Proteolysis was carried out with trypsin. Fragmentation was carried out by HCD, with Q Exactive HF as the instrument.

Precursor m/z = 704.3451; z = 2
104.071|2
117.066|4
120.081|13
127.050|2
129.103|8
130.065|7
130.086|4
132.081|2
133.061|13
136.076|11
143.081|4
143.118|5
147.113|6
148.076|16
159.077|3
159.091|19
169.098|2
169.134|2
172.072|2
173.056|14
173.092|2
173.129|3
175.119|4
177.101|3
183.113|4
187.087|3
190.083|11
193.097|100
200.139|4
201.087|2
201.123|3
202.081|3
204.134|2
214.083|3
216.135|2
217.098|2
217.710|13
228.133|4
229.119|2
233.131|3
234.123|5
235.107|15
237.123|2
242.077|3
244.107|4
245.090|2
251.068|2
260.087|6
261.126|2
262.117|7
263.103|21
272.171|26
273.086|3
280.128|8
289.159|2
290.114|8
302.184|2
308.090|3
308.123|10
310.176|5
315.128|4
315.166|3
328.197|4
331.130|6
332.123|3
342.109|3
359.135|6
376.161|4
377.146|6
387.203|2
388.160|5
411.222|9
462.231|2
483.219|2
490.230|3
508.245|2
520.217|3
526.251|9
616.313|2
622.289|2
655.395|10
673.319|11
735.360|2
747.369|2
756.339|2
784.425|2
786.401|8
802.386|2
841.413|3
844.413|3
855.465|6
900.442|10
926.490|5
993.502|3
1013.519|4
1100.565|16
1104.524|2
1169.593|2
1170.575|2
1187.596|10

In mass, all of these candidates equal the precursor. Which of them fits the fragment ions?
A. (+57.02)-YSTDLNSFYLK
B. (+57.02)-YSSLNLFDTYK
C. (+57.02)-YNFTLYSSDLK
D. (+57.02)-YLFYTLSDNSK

Choice B ((+57.02)-YSSLNLFDTYK).

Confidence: 85%
Identified fragments: imm(F) (120.08); y(1)-H2O (129.10); y(1)-NH3 (130.09); imm(Y) (136.08); y(1) (147.11); internal SL-CO (173.13); internal SL-H2O (183.11); a(1) (193.10); internal LN-CO (200.14); internal SL (201.12); internal LN (228.13); internal FD-CO (235.11); internal FD (263.10); a(2) (280.13); b(2)-H2O (290.11); b(2) (308.12); y(2) (310.18); internal SLN (315.17); b(3)-H2O (377.15); y(3) (411.22); b(4)-H2O (490.23); b(4) (508.25); y(4) (526.25); b(5) (622.29); y(5) (673.32); b(6) (735.36); y(6) (786.40); y(7) (900.44); y(8) (1013.52); y(9) (1100.57); y(10)-H2O (1169.59); y(10)-NH3 (1170.58); y(10) (1187.60)